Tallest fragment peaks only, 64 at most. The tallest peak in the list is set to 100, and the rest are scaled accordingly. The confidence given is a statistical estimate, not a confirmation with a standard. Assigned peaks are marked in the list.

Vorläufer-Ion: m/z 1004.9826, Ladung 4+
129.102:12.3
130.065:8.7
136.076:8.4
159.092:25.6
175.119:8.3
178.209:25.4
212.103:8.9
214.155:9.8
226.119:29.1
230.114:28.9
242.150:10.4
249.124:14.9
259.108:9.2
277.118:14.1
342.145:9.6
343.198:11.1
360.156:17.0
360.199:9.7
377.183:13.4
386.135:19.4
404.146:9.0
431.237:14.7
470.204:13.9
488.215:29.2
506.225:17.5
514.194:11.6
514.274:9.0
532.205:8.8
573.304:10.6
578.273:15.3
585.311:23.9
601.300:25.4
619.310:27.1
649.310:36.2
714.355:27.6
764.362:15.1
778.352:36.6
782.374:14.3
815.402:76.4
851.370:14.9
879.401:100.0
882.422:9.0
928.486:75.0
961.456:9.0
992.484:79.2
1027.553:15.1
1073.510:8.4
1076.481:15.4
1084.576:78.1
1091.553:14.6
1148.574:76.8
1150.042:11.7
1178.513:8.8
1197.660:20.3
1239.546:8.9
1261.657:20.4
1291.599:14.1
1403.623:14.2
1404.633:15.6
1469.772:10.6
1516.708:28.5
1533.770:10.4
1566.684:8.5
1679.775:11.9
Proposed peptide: no reliable match

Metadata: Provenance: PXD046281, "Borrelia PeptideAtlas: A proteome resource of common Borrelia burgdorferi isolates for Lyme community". The sample was obtained from Borreliella burgdorferi. Recorded for this sample: run type: fraction series; strain: B31-5A4; extract: total proteome, high pH reversed-phase fractionation; fraction: fraction 8.